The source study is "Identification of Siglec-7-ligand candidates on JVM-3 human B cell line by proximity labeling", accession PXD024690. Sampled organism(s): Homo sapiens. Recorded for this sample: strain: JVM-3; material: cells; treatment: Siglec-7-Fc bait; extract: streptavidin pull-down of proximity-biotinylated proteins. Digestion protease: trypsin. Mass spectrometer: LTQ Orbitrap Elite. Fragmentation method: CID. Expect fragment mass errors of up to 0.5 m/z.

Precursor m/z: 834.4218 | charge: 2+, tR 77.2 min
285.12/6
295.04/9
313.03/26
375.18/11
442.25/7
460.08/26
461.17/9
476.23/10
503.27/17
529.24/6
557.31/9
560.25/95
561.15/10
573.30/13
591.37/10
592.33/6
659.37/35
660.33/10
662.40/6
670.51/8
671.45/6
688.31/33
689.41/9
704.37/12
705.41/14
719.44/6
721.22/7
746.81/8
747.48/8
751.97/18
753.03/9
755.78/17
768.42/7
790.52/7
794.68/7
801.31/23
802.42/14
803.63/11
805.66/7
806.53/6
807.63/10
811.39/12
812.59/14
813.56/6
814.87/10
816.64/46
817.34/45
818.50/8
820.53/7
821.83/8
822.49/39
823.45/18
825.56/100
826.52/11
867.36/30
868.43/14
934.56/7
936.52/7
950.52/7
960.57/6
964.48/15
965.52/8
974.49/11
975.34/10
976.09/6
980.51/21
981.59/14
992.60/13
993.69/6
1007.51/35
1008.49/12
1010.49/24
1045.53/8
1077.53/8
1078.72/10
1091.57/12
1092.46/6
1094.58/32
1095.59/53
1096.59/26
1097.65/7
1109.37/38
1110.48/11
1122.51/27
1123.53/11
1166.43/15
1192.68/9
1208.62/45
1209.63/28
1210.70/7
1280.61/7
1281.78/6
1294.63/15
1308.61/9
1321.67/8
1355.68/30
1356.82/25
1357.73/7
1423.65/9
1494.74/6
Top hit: [+27.9949]-FHFIDIYLDELSK
P(correct): 80%
Other possibilities: other, probability 20%
Neutral mass: 1666.829 Da
Assigned peaks: 285.12 (a2), 295.04 (b2-H2O), 313.03 (b2), 442.25 (b3-H2O), 460.08 (b3), 461.17 (b3 M+1), 476.23 (y4), 573.30 (b4), 591.37 (y5), 688.31 (b5), 689.41 (b5 M+1), 704.37 (y6), 746.81 (y12++), 801.31 (b6), 802.42 (b6 M+1), 825.56 (precursor-H2O++), 867.36 (y7), 868.43 (y7 M+1), 936.52 (a7), 964.48 (b7), 965.52 (b7 M+1), 980.51 (y8), 981.59 (y8 M+1), 1095.59 (y9), 1096.59 (y9 M+1), 1192.68 (b9), 1208.62 (y10), 1209.63 (y10 M+1), 1321.67 (b10), 1355.68 (y11), 1356.82 (y11 M+1)